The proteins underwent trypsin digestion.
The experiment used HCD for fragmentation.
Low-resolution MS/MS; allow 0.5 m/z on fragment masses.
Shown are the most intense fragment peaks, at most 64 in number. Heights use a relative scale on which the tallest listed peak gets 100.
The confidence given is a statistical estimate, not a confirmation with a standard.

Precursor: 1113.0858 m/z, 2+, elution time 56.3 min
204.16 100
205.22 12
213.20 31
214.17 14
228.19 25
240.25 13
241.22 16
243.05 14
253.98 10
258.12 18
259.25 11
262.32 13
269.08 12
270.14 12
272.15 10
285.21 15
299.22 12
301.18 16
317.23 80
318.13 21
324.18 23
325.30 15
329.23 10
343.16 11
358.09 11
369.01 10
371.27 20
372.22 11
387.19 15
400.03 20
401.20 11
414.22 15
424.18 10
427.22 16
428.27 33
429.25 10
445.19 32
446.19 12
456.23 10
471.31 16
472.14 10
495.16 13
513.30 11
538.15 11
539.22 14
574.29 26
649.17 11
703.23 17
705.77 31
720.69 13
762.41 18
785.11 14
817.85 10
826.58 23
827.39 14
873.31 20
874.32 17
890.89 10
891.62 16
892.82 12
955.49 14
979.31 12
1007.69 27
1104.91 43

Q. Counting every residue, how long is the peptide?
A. Residue count: 20.

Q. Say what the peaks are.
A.
204.16	y2
213.20	b2
270.14	b3
299.22	y3-H2O
317.23	y3
343.16	a4
371.27	b4
414.22	a5
424.18	b5-H2O
427.22	y4-H2O
428.27	y4-NH3
429.25	y4-NH3 M+1
445.19	y4
446.19	y4 M+1
513.30	b6
574.29	y5
703.23	y6
1104.91	parent-NH3²⁺

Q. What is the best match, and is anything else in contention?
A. VIGTAAGFRPFEYLEEQIGK
Conf.: high, 99%
Other possibilities: none in contention